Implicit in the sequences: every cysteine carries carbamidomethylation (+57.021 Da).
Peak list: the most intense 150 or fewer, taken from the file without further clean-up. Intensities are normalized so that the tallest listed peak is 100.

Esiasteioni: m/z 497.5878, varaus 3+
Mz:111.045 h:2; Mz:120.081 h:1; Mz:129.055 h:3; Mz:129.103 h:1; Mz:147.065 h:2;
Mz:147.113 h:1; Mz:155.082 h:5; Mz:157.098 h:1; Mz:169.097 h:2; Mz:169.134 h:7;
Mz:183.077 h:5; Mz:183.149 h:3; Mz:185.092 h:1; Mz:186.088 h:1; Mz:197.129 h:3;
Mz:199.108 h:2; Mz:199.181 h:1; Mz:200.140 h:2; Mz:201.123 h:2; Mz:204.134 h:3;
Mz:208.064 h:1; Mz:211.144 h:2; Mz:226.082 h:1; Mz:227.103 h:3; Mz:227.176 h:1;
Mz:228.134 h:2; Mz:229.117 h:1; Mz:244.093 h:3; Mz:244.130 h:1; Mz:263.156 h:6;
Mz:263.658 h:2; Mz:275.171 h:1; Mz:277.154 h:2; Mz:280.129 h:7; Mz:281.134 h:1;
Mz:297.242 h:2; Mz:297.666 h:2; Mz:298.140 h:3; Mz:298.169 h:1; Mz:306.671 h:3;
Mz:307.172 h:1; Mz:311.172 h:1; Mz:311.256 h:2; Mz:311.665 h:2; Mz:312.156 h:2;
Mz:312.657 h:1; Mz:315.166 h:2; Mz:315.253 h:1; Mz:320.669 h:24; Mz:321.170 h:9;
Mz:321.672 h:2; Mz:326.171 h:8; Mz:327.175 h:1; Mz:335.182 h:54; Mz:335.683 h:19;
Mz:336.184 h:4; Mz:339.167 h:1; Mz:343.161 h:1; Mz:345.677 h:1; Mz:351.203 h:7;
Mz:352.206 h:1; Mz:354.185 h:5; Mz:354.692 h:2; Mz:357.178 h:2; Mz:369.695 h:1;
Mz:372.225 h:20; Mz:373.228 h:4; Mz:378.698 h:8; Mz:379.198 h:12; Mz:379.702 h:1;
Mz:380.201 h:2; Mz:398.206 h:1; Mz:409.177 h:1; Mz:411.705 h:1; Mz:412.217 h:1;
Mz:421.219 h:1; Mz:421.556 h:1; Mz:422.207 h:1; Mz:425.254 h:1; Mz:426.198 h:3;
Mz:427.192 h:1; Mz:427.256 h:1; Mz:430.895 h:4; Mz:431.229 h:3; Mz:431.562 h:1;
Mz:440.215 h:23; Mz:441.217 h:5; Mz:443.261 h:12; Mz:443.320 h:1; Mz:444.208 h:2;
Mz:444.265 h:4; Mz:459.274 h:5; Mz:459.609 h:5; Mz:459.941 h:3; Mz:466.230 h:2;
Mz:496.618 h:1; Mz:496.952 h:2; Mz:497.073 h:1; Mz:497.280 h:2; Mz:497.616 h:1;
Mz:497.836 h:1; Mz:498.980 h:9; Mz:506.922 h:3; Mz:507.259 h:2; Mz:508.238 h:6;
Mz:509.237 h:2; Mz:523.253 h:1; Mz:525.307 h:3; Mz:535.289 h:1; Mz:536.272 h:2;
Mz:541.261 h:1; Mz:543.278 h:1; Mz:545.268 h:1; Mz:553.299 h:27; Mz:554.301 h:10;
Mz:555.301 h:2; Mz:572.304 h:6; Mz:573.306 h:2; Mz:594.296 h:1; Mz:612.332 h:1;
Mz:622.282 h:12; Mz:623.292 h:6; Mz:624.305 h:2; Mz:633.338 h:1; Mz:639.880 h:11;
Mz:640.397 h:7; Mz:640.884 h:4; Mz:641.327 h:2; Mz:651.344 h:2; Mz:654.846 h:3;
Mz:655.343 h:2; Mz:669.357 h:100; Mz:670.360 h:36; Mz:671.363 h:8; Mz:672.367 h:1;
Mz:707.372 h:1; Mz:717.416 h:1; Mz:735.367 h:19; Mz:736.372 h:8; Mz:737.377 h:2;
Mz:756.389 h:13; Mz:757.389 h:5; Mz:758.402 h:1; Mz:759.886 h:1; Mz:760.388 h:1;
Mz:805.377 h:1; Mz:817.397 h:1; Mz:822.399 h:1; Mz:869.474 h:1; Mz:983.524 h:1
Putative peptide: (-17.03)-QAPVENISPEAPAGK
P(correct): 0.99
Could also be: none found
Modified residues: cyclisation to pyroglutamate on the N-terminus
Molecular formula: C65H103N17O23
Monoisotopic mass: 1489.7413 Da
Precursor mass error: +0.2 ppm
Matched intensity: 73%
Cleavages seen: 13 of 14
Precursor neutral mass: 1489.742 Da
Residues whose order the peaks leave open: Q1-A2
What each peak is: y7 at 669.357 | y7(2+) at 335.182 | y7 isotope at 670.360 | int PVENI at 553.299 | int PVEN at 440.215 | y4 at 372.225 | b7 at 735.367 | y7(2+) isotope at 335.683 | y8 at 756.389 | y5 at 443.261 | b4 at 379.198 | b6 at 622.282 | int PVENI isotope at 554.301 | int PVE at 326.171 | y8(2+) at 378.698 | y7 2nd isotope at 671.363 | b7 isotope at 736.372 | int PV-CO at 169.134 | b3 at 280.129 | a4 at 351.203 | b5 at 508.238 | y6 at 572.304 | a2 at 155.082 | b2 at 183.077 | int PVEN isotope at 441.217 | y8 isotope at 757.389 | y5 isotope at 444.265 | y4 isotope at 373.228 | y7(2+) 2nd isotope at 336.184 | y13(2+) at 654.846 | int EN at 244.093 | int PV at 197.129 | int PE at 227.103 | int PEA at 298.140 | y2 at 204.134 | y13(2+) isotope at 655.343 | b4 isotope at 380.201 | int ENIS at 444.208 | int NI at 228.134 | int NIS at 315.166 | b5 isotope at 509.237 | int PEAPA at 466.230 | int NI-CO at 200.140 | int ENI at 357.178 | y7-H2O at 651.344 | y6 isotope at 573.306 | b7 2nd isotope at 737.377 | int AP at 169.097 | int PE-CO at 199.108 | int PVENI 2nd isotope at 555.301 | int IS at 201.123 | int PEAPAG at 523.253 | int NISP at 412.217 | a4 isotope at 352.206 | int ENI-H2O at 339.167 | int PVE isotope at 327.175 | b8 at 822.399 | y1-H2O at 129.103 | y3 at 275.171 | b3 isotope at 281.134 | int VEN at 343.161 | b8-NH3 at 805.377 | int SP at 185.092 | int VE at 229.117 | y8-H2O(2+) at 369.695 | y9 at 869.474 | y10 at 983.524 | int EN-H2O at 226.082 | y1 at 147.113 | int SP-CO at 157.098 | a7 at 707.372 | y7 3rd isotope at 672.367

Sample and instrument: The sample under study is from Homo sapiens. Proteins were digested with trypsin. Precursors were fragmented using HCD.